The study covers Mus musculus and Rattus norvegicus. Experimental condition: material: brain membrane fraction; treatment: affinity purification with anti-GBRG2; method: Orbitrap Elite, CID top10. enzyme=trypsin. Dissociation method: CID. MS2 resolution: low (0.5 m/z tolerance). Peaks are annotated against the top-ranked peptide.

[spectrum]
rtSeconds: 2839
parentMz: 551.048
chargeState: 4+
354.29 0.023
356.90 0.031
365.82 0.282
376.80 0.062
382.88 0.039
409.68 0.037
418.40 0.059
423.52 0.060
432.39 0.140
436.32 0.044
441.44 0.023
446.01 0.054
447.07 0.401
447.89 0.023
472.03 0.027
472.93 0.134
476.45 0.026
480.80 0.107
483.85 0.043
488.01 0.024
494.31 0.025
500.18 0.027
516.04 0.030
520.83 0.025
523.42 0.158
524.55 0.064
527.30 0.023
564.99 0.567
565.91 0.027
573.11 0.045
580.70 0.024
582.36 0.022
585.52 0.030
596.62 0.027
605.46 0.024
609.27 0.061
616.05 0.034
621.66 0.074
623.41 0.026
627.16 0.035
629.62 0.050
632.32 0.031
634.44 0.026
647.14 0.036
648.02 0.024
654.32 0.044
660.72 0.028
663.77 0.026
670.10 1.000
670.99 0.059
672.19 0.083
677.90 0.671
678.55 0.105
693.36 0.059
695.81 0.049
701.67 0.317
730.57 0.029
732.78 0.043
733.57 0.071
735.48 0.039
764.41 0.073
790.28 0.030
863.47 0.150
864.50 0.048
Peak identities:
* 365.82 = y(6) 2+
* 472.93 = y(8) 2+
* 564.99 = y(10) 2+
* 670.10 = y(12) 2+
* 447.07 = y(12) 3+
* 735.48 = b(7)
* 863.47 = b(8)
* 432.39 = b(8) 2+
* 480.80 = b(9) 2+
* 864.50 = b(8) iso1
Top hit: (cam)-VAAGHELQPLAIVDQRPSSR [30%]; alternatively VAAGH(cam)ELQPLAIVDQRPSSR [20%]; alternatively VAAGHE(cam)LQPLAIVDQRPSSR [20%]; alternatively none of these [30%]
The doubt is over which residue is modified.